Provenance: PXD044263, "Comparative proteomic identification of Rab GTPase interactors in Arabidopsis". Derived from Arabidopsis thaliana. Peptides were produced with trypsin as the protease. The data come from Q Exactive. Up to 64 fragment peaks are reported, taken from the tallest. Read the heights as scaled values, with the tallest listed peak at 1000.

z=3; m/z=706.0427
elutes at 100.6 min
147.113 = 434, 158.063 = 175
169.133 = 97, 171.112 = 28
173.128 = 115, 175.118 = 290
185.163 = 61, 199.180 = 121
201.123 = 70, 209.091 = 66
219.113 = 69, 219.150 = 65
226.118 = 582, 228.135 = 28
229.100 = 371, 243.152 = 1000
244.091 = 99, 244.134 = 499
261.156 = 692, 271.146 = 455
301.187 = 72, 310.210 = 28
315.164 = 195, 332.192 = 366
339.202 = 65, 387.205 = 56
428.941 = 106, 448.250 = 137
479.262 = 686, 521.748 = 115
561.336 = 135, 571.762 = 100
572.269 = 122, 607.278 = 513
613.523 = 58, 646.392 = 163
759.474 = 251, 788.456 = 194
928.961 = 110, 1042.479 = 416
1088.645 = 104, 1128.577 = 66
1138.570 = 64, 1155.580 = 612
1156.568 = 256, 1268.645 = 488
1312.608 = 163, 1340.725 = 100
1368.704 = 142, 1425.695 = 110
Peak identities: y1 +K (147.113); y2 +N (261.156); y3 +A (332.192); y4 +F (479.262); b1 +(+26.02)-M (158.063); b2 +L (271.146); b9++ (571.762); b10++ +A (607.278); b11 +V (1312.608); b12 +L (1425.695); y3-NH3 (315.164); a2 (243.152); int. AV (171.112); int. FA (219.113); int. LN (228.135); int. NE (244.091); b9++ M+1 (572.269)
Sequence: (+26.02)-MLNEDELRDAVLLVFANK
Assignment confidence: fairly high
Modified residues: an acetaldehyde adduct on the N-terminus
Precursor mass error: +1.3 ppm
Explained intensity: 46%
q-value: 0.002
Residues the ladder does not order: N3-D9, L13-V14